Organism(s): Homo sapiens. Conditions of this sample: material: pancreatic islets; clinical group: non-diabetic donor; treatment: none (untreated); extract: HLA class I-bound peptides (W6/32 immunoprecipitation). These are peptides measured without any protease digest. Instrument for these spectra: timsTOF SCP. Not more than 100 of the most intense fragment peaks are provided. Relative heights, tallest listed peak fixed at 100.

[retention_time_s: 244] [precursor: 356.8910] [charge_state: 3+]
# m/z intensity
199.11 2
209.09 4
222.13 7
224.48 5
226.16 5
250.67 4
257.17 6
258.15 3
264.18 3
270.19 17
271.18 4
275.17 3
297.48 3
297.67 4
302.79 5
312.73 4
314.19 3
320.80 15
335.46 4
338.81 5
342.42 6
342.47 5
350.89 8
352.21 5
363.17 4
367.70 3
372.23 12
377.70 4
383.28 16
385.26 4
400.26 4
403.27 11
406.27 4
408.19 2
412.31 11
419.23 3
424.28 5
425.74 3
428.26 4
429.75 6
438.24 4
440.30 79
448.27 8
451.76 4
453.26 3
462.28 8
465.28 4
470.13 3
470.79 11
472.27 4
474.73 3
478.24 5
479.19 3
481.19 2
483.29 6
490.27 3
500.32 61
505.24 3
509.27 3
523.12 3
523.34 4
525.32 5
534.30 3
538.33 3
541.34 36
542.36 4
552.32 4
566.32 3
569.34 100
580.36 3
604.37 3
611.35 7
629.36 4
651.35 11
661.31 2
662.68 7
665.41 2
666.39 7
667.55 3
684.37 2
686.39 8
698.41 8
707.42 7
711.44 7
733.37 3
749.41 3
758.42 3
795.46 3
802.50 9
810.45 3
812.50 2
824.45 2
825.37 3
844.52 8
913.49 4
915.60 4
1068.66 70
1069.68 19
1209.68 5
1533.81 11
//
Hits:
1. RILGEPKQK [0.99]
Chemical formula: C47H85N15O13
Precursor error: +5.6 ppm
Matched intensity: 59%
Cleavages seen: 6 of 8
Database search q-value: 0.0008
Protein: Protein-glutamine gamma-glutamyltransferase 2 (TGM2, P21980)
Location: 592-600
Organism: Homo sapiens
Neutral mass: 1067.651 Da
Order not shown by the fragments: R1-I2, Q8-K9
Peak labels: 569.34 is b5, 440.30 is b4, 1068.66 is precursor, 500.32 is y4, 541.34 is a5, 1069.68 is precursor isotope, 270.19 is b2, 383.28 is b3, 412.31 is a4, 403.27 is y3, 686.39 is y6, 350.89 is precursor-H2O+++, 448.27 is y8-NH3++, 666.39 is b6, 611.35 is y5-H2O, 483.29 is y4-NH3, 226.16 is internal PK, 629.36 is y5, 552.32 is b5-NH3, 385.26 is y3-H2O, 542.36 is a5 isotope, 453.26 is b8-NH3++, 275.17 is y2, 258.15 is y2-NH3